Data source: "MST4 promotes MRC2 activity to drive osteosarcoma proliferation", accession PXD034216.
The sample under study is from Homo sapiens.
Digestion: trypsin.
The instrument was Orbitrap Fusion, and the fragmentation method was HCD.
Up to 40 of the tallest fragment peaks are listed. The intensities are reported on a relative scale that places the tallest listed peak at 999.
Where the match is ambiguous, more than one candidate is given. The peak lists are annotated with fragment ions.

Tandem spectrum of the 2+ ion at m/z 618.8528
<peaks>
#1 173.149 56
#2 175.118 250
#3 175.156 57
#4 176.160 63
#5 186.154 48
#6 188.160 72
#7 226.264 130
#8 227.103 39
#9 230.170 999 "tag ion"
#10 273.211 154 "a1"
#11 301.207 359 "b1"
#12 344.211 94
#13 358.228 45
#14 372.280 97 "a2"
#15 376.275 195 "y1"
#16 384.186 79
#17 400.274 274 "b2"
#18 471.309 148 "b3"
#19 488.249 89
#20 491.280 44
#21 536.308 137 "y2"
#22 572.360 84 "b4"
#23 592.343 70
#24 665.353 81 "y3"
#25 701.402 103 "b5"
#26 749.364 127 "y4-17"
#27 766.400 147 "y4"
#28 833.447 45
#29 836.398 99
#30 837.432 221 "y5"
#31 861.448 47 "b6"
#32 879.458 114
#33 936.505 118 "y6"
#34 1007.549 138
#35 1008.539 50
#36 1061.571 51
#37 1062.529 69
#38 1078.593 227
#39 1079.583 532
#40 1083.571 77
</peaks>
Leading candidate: (tmt)-AVATEC(cam)K(tmt)
P(correct): 99%
Modifications: a TMT 6/10/11-plex tag on the N-terminus, carbamidomethylation on C6 and a TMT 6/10/11-plex tag on K7
Chemical formula: C47[13C]8H95N11[15N]2O16S
Error: -3.2 ppm
Share of listed intensity explained: 56%